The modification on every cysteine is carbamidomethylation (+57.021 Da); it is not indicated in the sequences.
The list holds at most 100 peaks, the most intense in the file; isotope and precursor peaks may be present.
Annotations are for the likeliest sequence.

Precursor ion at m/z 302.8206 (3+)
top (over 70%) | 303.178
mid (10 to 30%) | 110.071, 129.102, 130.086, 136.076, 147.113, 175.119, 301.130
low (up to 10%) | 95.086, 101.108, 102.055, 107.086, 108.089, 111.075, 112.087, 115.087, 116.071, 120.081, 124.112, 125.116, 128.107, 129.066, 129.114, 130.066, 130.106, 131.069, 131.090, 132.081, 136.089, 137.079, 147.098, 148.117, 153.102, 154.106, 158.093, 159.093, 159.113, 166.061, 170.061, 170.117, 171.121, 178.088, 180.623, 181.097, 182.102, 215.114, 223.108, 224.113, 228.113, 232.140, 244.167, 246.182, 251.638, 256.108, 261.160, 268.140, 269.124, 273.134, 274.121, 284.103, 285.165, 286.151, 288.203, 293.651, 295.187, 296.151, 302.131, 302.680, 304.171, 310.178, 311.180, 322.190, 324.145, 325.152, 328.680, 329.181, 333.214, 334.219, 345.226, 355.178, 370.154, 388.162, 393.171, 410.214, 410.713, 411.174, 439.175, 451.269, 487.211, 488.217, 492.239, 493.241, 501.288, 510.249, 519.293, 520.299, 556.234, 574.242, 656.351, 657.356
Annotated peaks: y1 (147.113), imm Y (136.076), imm H (110.071), y1-H2O (129.102), y1-NH3 (130.086), y5++ (328.680), y4 (519.293), a2 (223.108), imm W (159.093), y3 (333.214), y5++ iso1 (329.181), y2 (246.182), y5 (656.351), int YHW (487.211), y4 iso1 (520.299), y6++ (410.214), b3-H2O (370.154), imm Y iso1 (137.079), b4-H2O (556.234), b4 (574.242), y1 iso1 (148.117), y1-NH3 iso1 (131.090), y4-NH3++ (251.638), imm K (101.108), imm H iso1 (111.075), b3 (388.162), y4-H2O (501.288), y6++ iso1 (410.713), y3 iso1 (334.219), int YHW iso1 (488.217), int HWSV (510.249), y5 iso1 (657.356), a2 iso1 (224.113)
Proposed sequence: SYHWSVK
P(correct): 99%
Modified residues: none
Precursor mass error: +0.5 ppm
Intensity explained: 33%
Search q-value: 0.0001
Protein: Ribosomal protein L37 (RpL37, Q5UAQ0)
Position in protein: 46-52
Order not fixed by the main ion series: none

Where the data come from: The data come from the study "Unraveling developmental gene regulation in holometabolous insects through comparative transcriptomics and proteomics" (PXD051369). Species: Bombyx mori. Conditions of this sample: material: whole animal; time: egg, freshly laid (white); stage: egg. Enzyme: trypsin. MS2 spectra: HCD, acquired on Orbitrap Exploris 480.